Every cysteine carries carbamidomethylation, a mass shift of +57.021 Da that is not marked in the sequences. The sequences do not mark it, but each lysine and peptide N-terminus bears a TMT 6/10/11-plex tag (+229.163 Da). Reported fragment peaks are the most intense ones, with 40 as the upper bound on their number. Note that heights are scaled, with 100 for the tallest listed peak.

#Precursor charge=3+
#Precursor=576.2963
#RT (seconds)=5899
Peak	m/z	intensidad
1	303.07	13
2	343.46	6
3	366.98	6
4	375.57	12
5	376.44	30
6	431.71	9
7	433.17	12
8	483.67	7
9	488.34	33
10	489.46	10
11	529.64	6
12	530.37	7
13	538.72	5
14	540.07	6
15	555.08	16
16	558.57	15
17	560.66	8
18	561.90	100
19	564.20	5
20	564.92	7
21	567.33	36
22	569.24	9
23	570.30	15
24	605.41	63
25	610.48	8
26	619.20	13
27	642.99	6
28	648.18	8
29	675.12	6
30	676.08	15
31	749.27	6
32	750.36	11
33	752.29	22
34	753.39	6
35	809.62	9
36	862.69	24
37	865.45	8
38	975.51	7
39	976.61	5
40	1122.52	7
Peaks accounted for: y5 = 605.41; y6 +M[+15.9949] = 752.29; y7 +I = 865.45; b1 +L = 343.46; b5++ = 375.57; b6 +I = 862.69; b6++ = 431.71; b7 +I = 975.51; b7++ = 488.34; b8 +M[+15.9949] = 1122.52; b8++ = 561.90; b9++ +P = 610.48; y7++ or y3-H2O = 433.17; y6 iso1 = 753.39
Match: LGFSDIIM[+15.9949]PGEM[+15.9949]R (confidence 0.90)
Mods: oxidation on M8 and oxidation on M12
Theoretical neutral mass: 1725.8633 Da
Backbone bonds with an ion: 6 of 12
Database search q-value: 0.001
Neutral mass: 1725.867 Da

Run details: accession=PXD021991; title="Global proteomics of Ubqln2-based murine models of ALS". The study covers Homo sapiens and Mus musculus. The sample: material: hippocampus; tmt channels: Ubqln2 knockout and wild type littermates mixed; method: TMT10-plex SPS-MS3, Orbitrap Fusion; fraction: 2. Digest: trypsin. Ions fragmented via CID. Fragment tolerance: 0.5 m/z.